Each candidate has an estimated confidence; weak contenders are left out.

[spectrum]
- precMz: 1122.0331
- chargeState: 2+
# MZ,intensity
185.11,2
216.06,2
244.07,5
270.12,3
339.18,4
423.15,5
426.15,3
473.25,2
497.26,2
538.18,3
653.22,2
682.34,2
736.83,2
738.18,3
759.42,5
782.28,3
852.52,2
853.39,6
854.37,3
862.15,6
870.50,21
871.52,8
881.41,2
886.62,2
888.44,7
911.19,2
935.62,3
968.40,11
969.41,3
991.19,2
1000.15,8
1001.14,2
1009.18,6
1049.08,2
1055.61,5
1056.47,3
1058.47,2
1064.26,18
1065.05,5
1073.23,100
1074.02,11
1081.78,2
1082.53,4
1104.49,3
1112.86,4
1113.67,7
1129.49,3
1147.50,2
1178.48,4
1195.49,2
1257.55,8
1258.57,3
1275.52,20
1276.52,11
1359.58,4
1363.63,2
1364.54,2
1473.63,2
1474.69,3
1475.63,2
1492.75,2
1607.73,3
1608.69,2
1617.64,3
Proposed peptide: RLS[Phospho]SASTGKPPLSVEDDFEK (toss-up); RLSS[Phospho]ASTGKPPLSVEDDFEK (long shot); RLSSAS[Phospho]TGKPPLSVEDDFEK (long shot)
Positional isomers that this scan does not fully resolve.
Peak identities for the first candidate: 1073.23 p-98(2+); 870.50 b9-98; 1275.52 y11; 968.40 b9 or y8; 1276.52 y11 13C; 871.52 b9-98 13C; 1000.15 b19-98(2+); 853.39 b16(2+); 423.15 y3; 339.18 b3-98; 1178.48 y10; 538.18 y4; 270.12 b2; 782.28 y6; 426.15 b4-98; 935.62 b18-98(2+); 1607.73 b16-98; 653.22 y5; 1492.75 b15-98; 1363.63 b14-98; 1608.69 b16-98 13C; 497.26 b5-98; 881.41 y7; 1364.54 b14-98 13C

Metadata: Sample from Homo sapiens. Mass spectrometer used: Orbitrap Fusion. Fragments were measured at unit resolution, so match them within 0.5 m/z.